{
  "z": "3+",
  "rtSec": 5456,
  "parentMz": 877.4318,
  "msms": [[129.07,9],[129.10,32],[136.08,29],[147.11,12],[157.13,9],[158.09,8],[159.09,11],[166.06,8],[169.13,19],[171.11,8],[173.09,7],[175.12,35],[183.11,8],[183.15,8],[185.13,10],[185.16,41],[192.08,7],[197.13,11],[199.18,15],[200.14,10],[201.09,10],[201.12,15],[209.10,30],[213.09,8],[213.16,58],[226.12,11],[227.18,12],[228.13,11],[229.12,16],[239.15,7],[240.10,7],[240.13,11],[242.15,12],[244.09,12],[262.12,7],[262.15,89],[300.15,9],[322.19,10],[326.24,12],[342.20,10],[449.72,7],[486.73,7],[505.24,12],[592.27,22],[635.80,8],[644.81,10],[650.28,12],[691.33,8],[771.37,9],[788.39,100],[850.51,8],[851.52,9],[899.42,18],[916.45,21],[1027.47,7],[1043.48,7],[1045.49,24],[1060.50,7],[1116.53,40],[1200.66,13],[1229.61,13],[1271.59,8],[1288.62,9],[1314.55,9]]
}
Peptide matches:
#1 QKEVNENFAIDLIAEQPVSGADSR (confidence 99%)
Mods: none; Calculated monoisotopic mass: 2629.2984 Da; Error: -9.4 ppm; Share of listed intensity explained: 64%; Protein match: NADH dehydrogenase [ubiquinone] iron-sulfur protein 6, mitochondrial (NDUFS6, A0ABI7VNU6); Location: 60-83; Residues the ladder does not order: Q1-A9, I10-D11, G20-D22
Fragment annotation:
175.12: y1
262.15: y2
505.24: y5
592.27: y6
691.33: y7
788.39: y8
916.45: y9
1045.49: y10
1116.53: y11
1229.61: y12
1060.50: b9
1288.62: b11
644.81: b11^2+
158.09: y1-NH3
771.37: y8-NH3
899.42: y9-NH3
449.72: y9-H2O^2+
1027.47: y10-H2O
239.15: b2-H2O
240.13: b2-NH3
486.73: b8-NH3^2+
1043.48: b9-NH3
1271.59: b11-NH3
635.80: b11-H2O^2+
129.07: int(GA)
157.13: int(AI-CO)
169.13: int(PV-CO)
173.09: int(AE-CO)
185.13: int(AI)
197.13: int(PV)
199.18: int(LI-CO)
201.09: int(AE)
201.12: int(EV-CO)
226.12: int(QP)
227.18: int(LI)
229.12: int(EV)
244.09: int(NE)
262.12: int(NF)
300.15: int(AID)
342.20: int(IDL)

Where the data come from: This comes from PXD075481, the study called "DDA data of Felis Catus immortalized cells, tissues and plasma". Organism(s): Felis catus. Conditions of this sample: material: brain tissue; health: healthy. Cleavage enzyme: trypsin. MS instrument: Q Exactive HF | fragmentation: HCD.